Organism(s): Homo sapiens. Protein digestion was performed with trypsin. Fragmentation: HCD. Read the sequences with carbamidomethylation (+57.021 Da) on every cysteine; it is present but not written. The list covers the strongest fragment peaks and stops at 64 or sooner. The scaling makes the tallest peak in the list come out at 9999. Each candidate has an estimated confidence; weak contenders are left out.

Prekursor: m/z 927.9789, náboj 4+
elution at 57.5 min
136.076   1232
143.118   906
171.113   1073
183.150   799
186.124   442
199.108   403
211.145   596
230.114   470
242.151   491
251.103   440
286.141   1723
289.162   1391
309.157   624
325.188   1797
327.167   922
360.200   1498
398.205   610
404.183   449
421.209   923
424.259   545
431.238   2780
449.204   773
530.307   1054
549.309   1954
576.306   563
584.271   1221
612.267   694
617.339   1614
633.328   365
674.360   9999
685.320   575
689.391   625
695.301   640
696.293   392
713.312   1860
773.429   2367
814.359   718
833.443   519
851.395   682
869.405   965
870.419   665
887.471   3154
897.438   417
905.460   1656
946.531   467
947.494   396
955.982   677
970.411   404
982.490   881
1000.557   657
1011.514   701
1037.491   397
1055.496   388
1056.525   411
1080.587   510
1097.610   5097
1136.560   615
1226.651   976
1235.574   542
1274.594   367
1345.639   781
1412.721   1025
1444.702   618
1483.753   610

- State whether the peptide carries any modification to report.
  No, none to report.

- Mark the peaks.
  289.162 -> y3 | 360.200 -> y4 | 431.238 -> y5 | 530.307 -> y6 | 617.339 -> y7 | 674.360 -> y8 | 773.429 -> y9 | 887.471 -> y10 | 1000.557 -> y11 | 1097.610 -> y12 | 549.309 -> y12^2 | 1226.651 -> y13 | 1412.721 -> y15 | 1483.753 -> y16 | 905.460 -> y19^2 | 955.982 -> y20^2 | 171.113 -> b2 | 286.141 -> b3 | 449.204 -> b4 | 612.267 -> b5 | 713.312 -> b6 | 869.405 -> b8 | 982.490 -> b9 | 1274.594 -> b11 | 1345.639 -> b12 | 1444.702 -> b13 | 1080.587 -> y12-17 | 695.301 -> b6-18 | 851.395 -> b8-18 | 143.118 -> a2 | 421.209 -> a4 | 584.271 -> a5 | 685.320 -> a6 | 183.150 -> internal PL-28 | 199.108 -> internal TP | 211.145 -> internal PL | 230.114 -> internal QT | 242.151 -> internal LQ | 309.157 -> internal QTP-18 | 325.188 -> internal PLN | 327.167 -> internal QTP | 398.205 -> internal PTQA | 424.259 -> internal PLNV | 136.076 -> imm(Y)

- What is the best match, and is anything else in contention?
  #1 GLDYYTGVIYEAVLLQTPTQAGEEPLNVGSVAAGGR, 99%

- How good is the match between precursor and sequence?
  Using the theoretical m/z of 927.9743, one obtains an error of +4.9 ppm.

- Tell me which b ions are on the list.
  b2, b3, b4, b5, b6, b8, b9, b11, b12 and b13.

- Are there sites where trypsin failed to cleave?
  It has none.

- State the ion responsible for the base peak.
  At m/z 674.360 the ion is y8, which denotes the last 8 residues (GSVAAGGR), charge 1+.